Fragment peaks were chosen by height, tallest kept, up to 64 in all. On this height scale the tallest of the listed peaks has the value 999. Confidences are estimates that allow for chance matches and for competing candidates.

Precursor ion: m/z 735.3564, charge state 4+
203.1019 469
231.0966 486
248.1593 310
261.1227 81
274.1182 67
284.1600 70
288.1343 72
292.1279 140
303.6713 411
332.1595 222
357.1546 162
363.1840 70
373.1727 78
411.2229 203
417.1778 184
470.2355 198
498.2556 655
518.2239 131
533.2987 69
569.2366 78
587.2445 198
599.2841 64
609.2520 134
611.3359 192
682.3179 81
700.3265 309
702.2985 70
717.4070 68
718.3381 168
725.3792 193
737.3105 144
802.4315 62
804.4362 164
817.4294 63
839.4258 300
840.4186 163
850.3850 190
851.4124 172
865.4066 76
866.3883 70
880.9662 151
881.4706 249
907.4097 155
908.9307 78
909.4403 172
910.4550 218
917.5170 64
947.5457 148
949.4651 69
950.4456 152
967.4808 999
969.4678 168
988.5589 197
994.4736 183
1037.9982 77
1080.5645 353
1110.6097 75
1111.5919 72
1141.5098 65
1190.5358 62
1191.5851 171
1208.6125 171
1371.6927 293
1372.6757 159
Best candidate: TEWTSIFSGLDSDKYQIGANNISYTK
Reliability: 99%
Modified residues: none
Elemental formula: C131H196N32O45
Calculated mass: 2937.4032 Da
Error: -2.3 ppm
Matched intensity: 59%
Bond coverage: 18 of 25
Observed mass: 2937.396 Da
Explained peaks: y2+ (248.16), y3+ (411.22), y4+ (498.26), y5+ (611.34), y6+ (725.38), y7+ (839.43), y8+ (910.46), y9+ (967.48), y10+ (1080.56), y11+ (1208.61), y12+ (1371.69), y15++ (851.41), y16++ (908.93), b2+ (231.10), b3+ (417.18), b4+ (518.22), b6+ (718.34), b7+ (865.41), y9-H2O+ (949.47), y9-NH3+ (950.45), y11-NH3+ (1191.59), b5-H2O+ (587.24), b6-H2O+ (700.33), a2+ (203.10), internal WT (288.13), internal YQ (292.13), internal SGLD (373.17)

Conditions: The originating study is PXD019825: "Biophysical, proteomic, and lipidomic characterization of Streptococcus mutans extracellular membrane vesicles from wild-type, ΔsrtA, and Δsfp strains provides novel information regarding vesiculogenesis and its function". The sample derives from Streptococcus mutans serotype C. Conditions of this sample: material: cytoplasmic membrane; medium: Terleckyj defined medium; genotype: wild type. Cleavage enzyme: trypsin. Instrument used: Q Exactive HF.